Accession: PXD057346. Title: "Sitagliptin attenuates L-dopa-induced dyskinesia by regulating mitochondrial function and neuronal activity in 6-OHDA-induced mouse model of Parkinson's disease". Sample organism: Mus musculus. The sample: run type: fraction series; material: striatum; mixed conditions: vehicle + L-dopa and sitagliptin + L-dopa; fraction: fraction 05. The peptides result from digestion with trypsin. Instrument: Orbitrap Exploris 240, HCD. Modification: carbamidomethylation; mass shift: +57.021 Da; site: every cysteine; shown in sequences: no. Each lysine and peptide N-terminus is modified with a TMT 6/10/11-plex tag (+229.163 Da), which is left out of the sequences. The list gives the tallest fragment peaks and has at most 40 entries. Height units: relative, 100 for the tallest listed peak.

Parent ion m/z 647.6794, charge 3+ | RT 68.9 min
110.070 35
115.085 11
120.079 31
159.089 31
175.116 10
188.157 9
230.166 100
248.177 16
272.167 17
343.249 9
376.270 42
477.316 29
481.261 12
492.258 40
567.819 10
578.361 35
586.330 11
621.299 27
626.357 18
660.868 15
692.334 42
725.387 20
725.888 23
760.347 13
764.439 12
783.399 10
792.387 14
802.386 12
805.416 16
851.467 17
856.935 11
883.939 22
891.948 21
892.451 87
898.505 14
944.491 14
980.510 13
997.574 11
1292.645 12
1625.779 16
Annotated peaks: y1+ (376.270) | y2+ (477.316) | y3+ (578.361) | y4+ (764.439) | y5+ (851.467) | y6+ (980.510) | y9++ (660.868) | y10++ (725.387) | b2+ (492.258) | b3+ (621.299) | b4+ (692.334) | b5+ (805.416) | b6++ (481.261) | b6-NH3+ (944.491) | Imm-F (120.079) | Imm-W (159.089) | tag ion (230.166) | y10++ isotope (725.888)
Best hit: FDEALRESWTTK, near certain, 99%
PTMs: only the fixed ones
Elemental formula: C82[13C]8H139N19[15N]2O26
Backbone bonds with an ion: 10 of 11
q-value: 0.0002
Source protein: Phosphatidylinositol 4,5-bisphosphate 3-kinase catalytic subunit beta isoform (Pik3cb, Q8BTI9)
Location: 1039-1050
Observed mass: 1940.016 Da
Residues whose order the peaks leave open: F1-D2